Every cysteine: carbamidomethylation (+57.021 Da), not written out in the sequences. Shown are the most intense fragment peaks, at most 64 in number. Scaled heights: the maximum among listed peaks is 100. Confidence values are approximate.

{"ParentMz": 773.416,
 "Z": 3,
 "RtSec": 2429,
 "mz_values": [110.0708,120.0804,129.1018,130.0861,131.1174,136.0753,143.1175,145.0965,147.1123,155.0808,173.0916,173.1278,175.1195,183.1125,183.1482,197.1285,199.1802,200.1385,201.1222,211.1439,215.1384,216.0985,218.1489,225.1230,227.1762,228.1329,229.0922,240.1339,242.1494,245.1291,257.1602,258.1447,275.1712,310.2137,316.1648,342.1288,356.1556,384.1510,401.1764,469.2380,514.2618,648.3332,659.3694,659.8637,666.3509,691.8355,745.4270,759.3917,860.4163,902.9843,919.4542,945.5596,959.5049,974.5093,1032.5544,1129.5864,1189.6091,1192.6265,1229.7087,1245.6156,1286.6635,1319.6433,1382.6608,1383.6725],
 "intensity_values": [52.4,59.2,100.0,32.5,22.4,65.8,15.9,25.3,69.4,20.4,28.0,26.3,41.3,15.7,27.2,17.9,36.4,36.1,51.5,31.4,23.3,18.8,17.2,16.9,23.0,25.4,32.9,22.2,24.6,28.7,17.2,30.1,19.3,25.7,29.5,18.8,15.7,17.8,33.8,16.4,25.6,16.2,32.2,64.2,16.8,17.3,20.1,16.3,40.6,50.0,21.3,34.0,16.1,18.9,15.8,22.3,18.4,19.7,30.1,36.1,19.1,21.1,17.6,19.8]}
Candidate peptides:
  ATNNIPLVLHGGTGIPDEMIQK - fairly confident
Modified residues: none; Bond coverage: 9 of 21; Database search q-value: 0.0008; Measured neutral mass: 2317.226 Da; Order not fixed by the main ion series: A1-T2, P6-L9, G11-I15, P16-D17, E18-I20
Matched peaks: 147.1123: y1, 275.1712: y2, 648.3332: y5, 860.4163: y7, 1245.6156: y12, 1382.6608: y13, 691.8355: y13^2+, 902.9843: y17^2+, 173.0916: b2, 401.1764: b4, 514.2618: b5, 129.1018: y1-H2O, 130.0861: y1-NH3, 257.1602: y2-H2O, 258.1447: y2-NH3, 155.0808: b2-H2O, 384.1510: b4-NH3, 145.0965: a2, 216.0985: internal GGT, 310.2137: internal PLV, 342.1288: internal PDE, 110.0708: H immonium, 1383.6725: y13 isotope

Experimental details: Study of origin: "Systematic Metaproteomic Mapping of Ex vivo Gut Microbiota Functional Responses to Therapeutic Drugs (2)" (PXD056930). Experimental condition: organism: human gut metagenome; material: feces (ex vivo cultured gut microbiota). Peptides were produced with trypsin as the protease. The instrument in this experiment was Orbitrap Exploris 480; ions were fragmented by HCD.